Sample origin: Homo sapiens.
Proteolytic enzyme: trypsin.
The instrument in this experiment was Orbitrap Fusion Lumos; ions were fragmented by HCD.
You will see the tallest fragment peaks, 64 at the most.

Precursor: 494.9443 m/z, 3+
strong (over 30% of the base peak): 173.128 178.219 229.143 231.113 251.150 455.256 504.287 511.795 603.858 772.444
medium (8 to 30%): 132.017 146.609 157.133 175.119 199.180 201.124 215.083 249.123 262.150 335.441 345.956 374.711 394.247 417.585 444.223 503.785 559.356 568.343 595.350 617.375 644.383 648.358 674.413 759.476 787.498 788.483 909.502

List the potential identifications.
EFAILHQNLK[+114.0429]R
Probability: 0.99

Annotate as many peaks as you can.
y9(2+) at 603.858; y5 at 772.444; y7(2+) at 511.795; y6(2+) at 455.256; y8(2+) at 568.343; a2 at 249.123; y1 at 175.119; y6 at 909.502; y4 at 644.383; y9-NH3(2+) at 595.350

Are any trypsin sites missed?
No missed sites.

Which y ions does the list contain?
y1, y4, y5, y6, y7, y8 and y9.